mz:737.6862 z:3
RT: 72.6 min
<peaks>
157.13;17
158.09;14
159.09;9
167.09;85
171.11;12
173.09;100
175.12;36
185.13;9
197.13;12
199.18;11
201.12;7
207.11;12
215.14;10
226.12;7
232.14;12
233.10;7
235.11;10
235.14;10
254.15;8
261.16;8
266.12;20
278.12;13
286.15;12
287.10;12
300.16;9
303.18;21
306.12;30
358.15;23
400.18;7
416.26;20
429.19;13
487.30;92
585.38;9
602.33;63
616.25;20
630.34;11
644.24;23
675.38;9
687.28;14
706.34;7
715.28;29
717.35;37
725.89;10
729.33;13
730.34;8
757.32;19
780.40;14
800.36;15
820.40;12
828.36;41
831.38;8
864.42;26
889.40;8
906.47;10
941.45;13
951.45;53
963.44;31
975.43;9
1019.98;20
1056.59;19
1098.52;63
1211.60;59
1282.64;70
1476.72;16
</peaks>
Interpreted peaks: 175.12 [y1 +R], 232.14 [y2 +G], 303.18 [y3 +A], 416.26 [y4 +L], 487.30 [y5 +A], 602.33 [y6 +D], 717.35 [y7 +D], 864.42 [y8 +F], 951.45 [y9 +S], 1098.52 [y10 +F], 1211.60 [y11 +L], 1282.64 [y12 +A], 1476.72 [y13 +H[Carbamidomethyl]], 820.40 [y14^2 +Y], 963.44 [y17^2 +GND], 1019.98 [y18^2 +L], 173.09 [b2 +TA], 158.09 [y1-NH3], 286.15 [y3-NH3], 889.40 [b16-H2O^2], 157.13 [int AL-CO], 171.11 [int LG], 185.13 [int AL], 207.11 [int FS-CO], 235.11 [int FS], 266.12 [int H[Carbamidomethyl]A], 287.10 [int GND], 300.16 [int DAL], 358.15 [int YH[Carbamidomethyl]], 400.18 [int LGND], 429.19 [int YH[Carbamidomethyl]A]
Potential peptides: {"TALGNDYH[Carbamidomethyl]ALFSFDDALAGR": "90%"}
Formula: C98H143N27O32 | Theoretical neutral mass: 2210.0392 Da | Bond coverage: 16 of 19 | From protein: Peptidase B (pepB, P58473) | Residues: 311-330 | Residues the ladder does not order: T1-A2, G4-D6

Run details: The sample is from Escherichia coli. The peptides result from digestion with trypsin. Instrument = Q Exactive; fragmentation = HCD.